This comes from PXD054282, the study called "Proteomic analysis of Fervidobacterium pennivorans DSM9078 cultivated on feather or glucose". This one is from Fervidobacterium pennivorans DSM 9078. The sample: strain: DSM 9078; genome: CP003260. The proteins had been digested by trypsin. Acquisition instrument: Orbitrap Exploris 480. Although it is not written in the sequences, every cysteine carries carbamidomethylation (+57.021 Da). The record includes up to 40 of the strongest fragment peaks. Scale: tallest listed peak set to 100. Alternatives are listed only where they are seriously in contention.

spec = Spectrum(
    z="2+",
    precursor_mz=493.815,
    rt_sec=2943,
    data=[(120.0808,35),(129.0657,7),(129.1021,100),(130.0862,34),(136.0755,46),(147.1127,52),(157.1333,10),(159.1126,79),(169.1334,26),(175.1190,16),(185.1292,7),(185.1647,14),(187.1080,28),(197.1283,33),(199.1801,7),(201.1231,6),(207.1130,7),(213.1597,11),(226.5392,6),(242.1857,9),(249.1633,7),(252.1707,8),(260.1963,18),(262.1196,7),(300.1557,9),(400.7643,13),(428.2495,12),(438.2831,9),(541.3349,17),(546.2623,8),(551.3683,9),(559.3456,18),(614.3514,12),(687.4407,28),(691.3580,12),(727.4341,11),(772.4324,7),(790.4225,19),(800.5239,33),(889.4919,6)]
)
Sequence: SVIKDAILK (99%)
Modified residues: none
Chemical formula: C45H83N11O13
Intensity explained: 65%
Backbone bonds with an ion: 6 of 8
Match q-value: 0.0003
Protein match: Phosphomannomutase (Ferpe_1295, H9UCY0)
Neutral mass: 985.615 Da
Ion assignments: 147.1127 = y1, 260.1963 = y2, 559.3456 = y5, 687.4407 = y6, 800.5239 = y7, 400.7643 = y7 2+, 187.1080 = b2, 614.3514 = b6, 727.4341 = b7, 129.1021 = y1-H2O, 130.0862 = y1-NH3, 242.1857 = y2-H2O, 541.3349 = y5-H2O, 159.1126 = a2, 157.1333 = internal AI-CO, 185.1292 = internal AI, 185.1647 = internal VI-CO, 213.1597 = internal VI, 300.1557 = internal DAI, 428.2495 = internal IKDA